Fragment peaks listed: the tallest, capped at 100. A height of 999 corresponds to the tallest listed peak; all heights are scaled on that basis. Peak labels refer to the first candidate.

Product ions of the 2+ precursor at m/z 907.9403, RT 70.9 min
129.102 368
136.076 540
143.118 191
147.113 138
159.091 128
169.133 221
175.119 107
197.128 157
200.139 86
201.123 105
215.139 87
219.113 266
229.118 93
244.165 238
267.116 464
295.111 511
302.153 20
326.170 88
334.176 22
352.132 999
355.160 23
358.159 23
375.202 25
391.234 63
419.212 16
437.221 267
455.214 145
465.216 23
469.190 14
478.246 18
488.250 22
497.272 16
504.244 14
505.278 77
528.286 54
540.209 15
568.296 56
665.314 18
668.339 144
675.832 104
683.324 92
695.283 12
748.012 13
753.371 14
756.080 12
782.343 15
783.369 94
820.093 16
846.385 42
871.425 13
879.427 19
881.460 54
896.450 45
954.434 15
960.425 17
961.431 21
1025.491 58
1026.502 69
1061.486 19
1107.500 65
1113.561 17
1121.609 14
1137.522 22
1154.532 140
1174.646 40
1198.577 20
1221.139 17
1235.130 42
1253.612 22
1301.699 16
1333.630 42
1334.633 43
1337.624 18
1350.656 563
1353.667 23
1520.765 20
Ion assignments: 129.102 = y1-H2O | 136.076 = imm. Y | 147.113 = y1 | 169.133 = int(PV-CO) | 197.128 = int(PV) | 201.123 = int(VE-CO) | 229.118 = int(VE) | 244.165 = y2 | 267.116 = a2 | 295.111 = b2 | 302.153 = int(MGI) | 326.170 = int(PVE) | 352.132 = b3 | 358.159 = int(VEE) | 391.234 = y3 | 437.221 = a4 | 455.214 = int(PVEE) | 465.216 = b4 | 488.250 = y4-NH3 | 504.244 = y8-H2O++ | 505.278 = y4 | 540.209 = int(DYNF) | 568.296 = int(PVEEI) | 668.339 = y5 | 675.832 = y11++ | 683.324 = int(PVEEID) | 783.369 = y6 | 879.427 = y7-NH3 | 896.450 = y7 | 1025.491 = y8 | 1026.502 = y8 iso1 | 1154.532 = y9 | 1253.612 = y10 | 1333.630 = y11-NH3 | 1334.633 = y11-NH3 iso1 | 1350.656 = y11 | 1520.765 = y13
Potential peptides:
#1 YMGIPVEEIDYNFPK - 0.99
Mods: none; Elemental formula: C85H123N17O25S; Error: +3.5 ppm; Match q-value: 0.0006; Measured neutral mass: 1813.866 Da; Order not shown by the fragments: Y1-M2

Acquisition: The proteins had been digested by trypsin. Spectra were acquired on Q Exactive HF.